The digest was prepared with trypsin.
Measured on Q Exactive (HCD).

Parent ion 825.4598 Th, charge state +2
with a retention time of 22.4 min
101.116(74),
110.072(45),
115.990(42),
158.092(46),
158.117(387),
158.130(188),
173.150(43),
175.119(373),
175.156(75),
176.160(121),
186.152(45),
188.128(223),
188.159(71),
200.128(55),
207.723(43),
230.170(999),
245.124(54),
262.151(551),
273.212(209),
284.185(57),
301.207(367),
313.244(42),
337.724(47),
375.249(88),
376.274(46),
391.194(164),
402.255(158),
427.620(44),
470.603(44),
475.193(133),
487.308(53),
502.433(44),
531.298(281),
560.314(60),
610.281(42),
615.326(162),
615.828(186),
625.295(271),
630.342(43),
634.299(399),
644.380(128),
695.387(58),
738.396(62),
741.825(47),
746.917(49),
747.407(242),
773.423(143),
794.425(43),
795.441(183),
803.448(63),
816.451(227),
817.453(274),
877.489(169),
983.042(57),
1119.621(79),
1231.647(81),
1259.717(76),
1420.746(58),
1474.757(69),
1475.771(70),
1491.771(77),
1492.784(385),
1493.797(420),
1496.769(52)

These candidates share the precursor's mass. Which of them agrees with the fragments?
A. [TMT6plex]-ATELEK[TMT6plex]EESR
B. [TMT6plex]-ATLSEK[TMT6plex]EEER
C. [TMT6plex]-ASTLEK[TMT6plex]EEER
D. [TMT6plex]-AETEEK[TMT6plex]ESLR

Best fit: A
A count of matched b and y ions gives 13 for A, 5 for B, 4 for C and 7 for D.

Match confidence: very strong
Ion assignments: 158.092 is y1-NH3 | 175.119 is y1 | 230.170 is whole tag | 245.124 is y2-NH3 | 262.151 is y2 | 273.212 is a1 | 301.207 is b1 | 391.194 is y3 | 402.255 is b2 | 531.298 is b3 | 560.314 is y7^2 | 615.828 is y8-H2O^2 | 644.380 is b4 | 738.396 is b9^2 | 773.423 is b5 | 816.451 is precursor-H2O^2 | 877.489 is y5 | 1119.621 is y7 | 1231.647 is y8-NH3 | 1259.717 is b7